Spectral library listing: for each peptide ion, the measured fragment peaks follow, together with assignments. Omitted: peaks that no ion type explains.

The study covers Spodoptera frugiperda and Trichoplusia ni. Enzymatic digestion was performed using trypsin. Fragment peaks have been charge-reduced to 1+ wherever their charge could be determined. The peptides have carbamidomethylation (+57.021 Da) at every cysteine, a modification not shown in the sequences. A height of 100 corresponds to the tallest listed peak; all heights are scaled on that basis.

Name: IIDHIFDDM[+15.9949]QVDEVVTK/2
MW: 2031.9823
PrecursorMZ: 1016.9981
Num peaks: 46
110.072 58 Imm-H
129.102 38 y1-H2O
130.086 20 y1-NH3
147.113 41 y1
173.129 9 int(VT-CO)
199.181 19 a2
201.123 13 int(VT)
223.155 18 int(HI-CO)
225.098 30 int(DH-CO)
227.175 6 b2
229.118 5 int(ID)
230.150 19 y2-H2O
245.077 21 int(DE)
248.161 79 y2
251.151 18 int(HI)
253.093 52 int(DH)
344.145 19 int(VDE)
347.229 43 y3
366.177 46 int(IDH)
443.214 7 int(VDEV)
446.297 20 y4
451.267 64 a4
479.262 100 b4
490.197 6 int(DM[+15.9949]QV)
513.243 5 int(DHIF)
564.351 33 a5
575.341 21 y5
592.346 48 b5
690.370 16 y6
739.414 17 b6
854.440 16 b7
969.468 26 b8
1000.537 8 y9-CH4SO
1116.504 12 b9
1180.563 19 b10-CH4SO
1230.582 8 y11-CH4SO
1244.562 31 b10
1343.635 11 b11
1377.650 39 y12-CH4SO
1394.656 14 b12-CH4SO
1441.650 19 y12
1458.655 14 b12
1490.734 13 y13-CH4SO
1523.701 9 b13-CH4SO
1587.699 13 b13
2032.993 9 parent
Match probability: 99%

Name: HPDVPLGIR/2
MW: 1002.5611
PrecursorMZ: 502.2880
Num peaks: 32
110.072 100 Imm-H
143.118 2 int(LG-CO)
158.092 4 y1-NH3
171.113 1 int(LG)
175.119 15 y1
183.150 2 int(PL-CO)
185.092 5 int(PD-CO)
197.129 2 int(VP)
211.144 1 int(PL)
213.087 27 int(PD)
217.109 2 b2-H2O
235.119 21 b2
268.166 3 int(PLG)
288.202 1 y2
312.155 6 int(PDV)
328.197 3 y3-NH3
332.135 17 b3-H2O
345.224 3 y3
350.146 1 b3
381.250 2 int(PLGI)
431.204 2 b4-H2O
449.215 2 b4
458.309 3 y4
538.336 7 y5-NH3
555.361 38 y5
637.405 2 y6-NH3
654.430 47 y6
698.362 2 b7-H2O
752.429 9 y7-NH3
769.456 16 y7
849.479 1 y8-NH3
866.509 40 y8
Match probability: 99%

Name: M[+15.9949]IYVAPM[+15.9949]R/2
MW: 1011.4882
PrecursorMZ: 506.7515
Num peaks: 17
136.076 31 Imm-Y
158.092 5 y1-NH3
175.119 31 y1
197.129 10 b2-CH4SO
233.132 100 a2
261.126 21 b2
355.209 14 y3-CH4SO
360.192 9 b3-CH4SO
419.206 10 y3
424.189 16 b3
426.246 28 y4-CH4SO
490.245 17 y4
525.315 35 y5-CH4SO
589.314 15 y5
688.378 86 y6-CH4SO
752.376 17 y6
801.467 7 y7-CH4SO
Match probability: 99%

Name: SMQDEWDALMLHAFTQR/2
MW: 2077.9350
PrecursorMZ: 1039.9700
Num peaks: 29
110.072 28 Imm-H
120.081 23 Imm-F
159.091 22 Imm-W
175.119 51 y1
191.085 42 a2
216.098 75 int(QD-CO)
219.080 23 b2
244.093 51 int(QD)
260.108 11 int(MQ)
300.156 9 int(DAL)
303.177 11 y2
347.137 15 b3
355.125 10 int(QDE-H2O)
373.135 27 int(QDE)
404.226 25 y3
462.164 18 b4
551.295 47 y4
573.196 10 b5-H2O
622.331 71 y5
742.367 10 y6-NH3
759.390 100 y6
872.473 67 y7
1003.513 96 y8
1116.596 60 y9
1187.634 91 y10
1302.664 92 y11
1488.742 56 y12
1617.780 20 y13
1732.822 23 y14
Match probability: 99%

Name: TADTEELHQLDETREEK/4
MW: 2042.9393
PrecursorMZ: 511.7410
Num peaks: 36
110.072 33 Imm-H
129.102 15 y1-H2O
130.086 12 y1-NH3
145.097 100 a2
147.113 14 y1
159.077 7 int(AD-CO)
173.092 29 b2
187.071 9 int(AD)
189.087 25 int(DT-CO)
199.071 12 int(DT-H2O)
203.103 8 y3++
217.082 11 int(DT)
231.098 10 int(TE)
251.151 10 int(LH)
258.145 14 y2-H2O
259.092 7 int(EE)
266.125 9 int(HQ)
276.154 6 y2
288.119 5 b3
396.203 5 y6++
662.346 15 y5
699.358 10 y11++
773.380 6 y6-H2O
791.389 11 y6
906.415 18 y7
1019.497 26 y8
1130.537 16 y9-NH3
1147.561 21 y9
1266.601 5 y10-H2O
1284.618 37 y10
1509.718 7 y12-NH3
1526.741 19 y12
1637.773 19 y13-H2O
1655.785 16 y13
1756.833 11 y14
1853.846 5 y15-H2O
Match probability: 99%

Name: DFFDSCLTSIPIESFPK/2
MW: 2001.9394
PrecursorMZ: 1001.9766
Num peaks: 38
120.081 59 Imm-F
129.102 18 y1-H2O
130.087 7 y1-NH3
133.043 7 Imm-C(cam)
147.113 17 y1
183.149 14 int(IP-CO)
203.066 6 int(DS)
211.144 13 int(IP)
215.139 5 int(LT)
226.155 8 y2-H2O
235.108 68 a2
243.135 4 int(IE)
244.166 47 y2
248.070 9 int(SC)
263.103 51 b2
332.125 8 int(FDS-H2O)
340.187 32 int(PIE)
345.087 5 int(DSC-H2O)
350.134 11 int(FDS)
361.152 5 int(SCL)
363.097 7 int(DSC)
375.169 4 int(CLT)
391.235 14 y3
410.170 12 b3
476.182 4 int(DSCL)
478.268 20 y4
507.191 7 b4-H2O
525.202 9 b4
574.286 13 int(PIESF)
594.220 4 b5-H2O
607.309 14 y5
612.228 9 b5
799.432 4 y7-H2O
817.445 100 y7
930.526 12 y8
1017.565 18 y9
1118.610 28 y10
1231.689 11 y11
Match probability: 99%